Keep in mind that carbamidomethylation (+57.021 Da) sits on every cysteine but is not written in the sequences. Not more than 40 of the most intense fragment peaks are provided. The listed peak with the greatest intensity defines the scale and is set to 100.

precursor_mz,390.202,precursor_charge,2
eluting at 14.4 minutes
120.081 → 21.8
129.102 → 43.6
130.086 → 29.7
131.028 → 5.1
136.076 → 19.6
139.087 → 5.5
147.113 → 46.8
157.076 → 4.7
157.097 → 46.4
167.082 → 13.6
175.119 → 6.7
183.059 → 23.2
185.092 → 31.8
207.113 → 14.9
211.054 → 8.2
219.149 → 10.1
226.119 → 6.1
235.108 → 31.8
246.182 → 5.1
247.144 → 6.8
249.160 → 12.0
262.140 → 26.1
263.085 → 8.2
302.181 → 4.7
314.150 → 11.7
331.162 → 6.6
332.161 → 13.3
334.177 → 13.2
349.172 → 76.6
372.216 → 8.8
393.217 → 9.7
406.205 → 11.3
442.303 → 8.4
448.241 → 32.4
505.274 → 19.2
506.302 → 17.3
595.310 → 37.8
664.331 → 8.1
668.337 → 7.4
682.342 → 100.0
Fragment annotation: [(120.081, "Imm-F"), (129.102, "y1-H2O"), (130.086, "y1-NH3"), (147.113, "y1"), (157.097, "a2"), (167.082, "b2-H2O"), (185.092, "b2"), (207.113, "internal-SF-CO"), (219.149, "internal-FV-CO"), (235.108, "internal-SF"), (247.144, "internal-FV"), (262.140, "y2"), (314.150, "b3-H2O"), (331.162, "y3-H2O"), (332.161, "b3"), (334.177, "internal-SFV"), (349.172, "y3"), (448.241, "y4"), (595.310, "y5"), (664.331, "y6-H2O"), (682.342, "y6")]
Best hit: PSFVSDK
Match confidence: 99%
PTMs: none; Elemental formula: C35H54N8O12; Bond coverage: 6 of 6; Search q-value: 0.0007

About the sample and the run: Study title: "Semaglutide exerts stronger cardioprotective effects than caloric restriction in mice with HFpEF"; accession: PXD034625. The sample was taken from Mus musculus. Experimental condition: material: blood plasma. Digestion: trypsin. Peptides were fragmented with HCD.